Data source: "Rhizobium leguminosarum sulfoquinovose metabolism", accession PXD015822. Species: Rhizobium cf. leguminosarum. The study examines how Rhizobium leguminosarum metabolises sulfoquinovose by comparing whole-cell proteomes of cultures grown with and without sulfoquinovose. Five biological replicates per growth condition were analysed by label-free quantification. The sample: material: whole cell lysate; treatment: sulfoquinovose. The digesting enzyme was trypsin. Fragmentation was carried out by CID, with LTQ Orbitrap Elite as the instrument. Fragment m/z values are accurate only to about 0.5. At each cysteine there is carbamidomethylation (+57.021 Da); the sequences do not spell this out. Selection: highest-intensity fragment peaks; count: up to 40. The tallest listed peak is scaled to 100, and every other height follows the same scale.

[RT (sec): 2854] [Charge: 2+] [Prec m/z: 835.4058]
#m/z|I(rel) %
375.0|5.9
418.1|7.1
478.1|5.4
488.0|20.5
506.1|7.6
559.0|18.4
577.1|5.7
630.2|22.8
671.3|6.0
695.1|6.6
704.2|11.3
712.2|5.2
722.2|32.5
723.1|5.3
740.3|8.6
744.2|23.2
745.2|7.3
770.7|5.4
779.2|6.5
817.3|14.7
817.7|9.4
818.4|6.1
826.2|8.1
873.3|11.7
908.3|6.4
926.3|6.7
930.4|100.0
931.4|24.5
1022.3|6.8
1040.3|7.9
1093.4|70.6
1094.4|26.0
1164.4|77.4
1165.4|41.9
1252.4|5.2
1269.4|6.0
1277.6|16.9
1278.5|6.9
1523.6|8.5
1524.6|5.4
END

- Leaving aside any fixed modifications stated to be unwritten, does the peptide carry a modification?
  No.

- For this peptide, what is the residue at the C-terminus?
  K, that is, lysine.

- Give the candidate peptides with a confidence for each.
  FSGTIAYGENPDTAVK (99%)

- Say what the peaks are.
  930.4 y9; 1164.4 y11; 1093.4 y10; 1165.4 y11 isotope; 722.2 b7-18; 1094.4 y10 isotope; 931.4 y9 isotope; 744.2 y7; 630.2 y6; 488.0 b5-18; 559.0 b6-18; 1277.6 y12; 873.3 y8; 740.3 b7; 1523.6 b15; 826.2 parent-18(2+); 1040.3 b10; 506.1 b5; 745.2 y7 isotope; 418.1 y4; 1278.5 y12 isotope; 1022.3 b10-18; 926.3 b9; 779.2 b8-18; 908.3 b9-18; 375.0 b4-18; 577.1 b6; 1524.6 b15 isotope; 478.1 a5; 723.1 b7-18 isotope; 1252.4 b12; 712.2 a7

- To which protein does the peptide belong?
  Redoxin domain-containing protein (GR257_09920, A0A7K3VDF7, Rhizobium leguminosarum), residues 176 to 191; number of other genes with the same peptide: 14.

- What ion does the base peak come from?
  m/z: 930.4 | Ion: y9 | Description: the last 9 residues (GENPDTAVK), charge 1+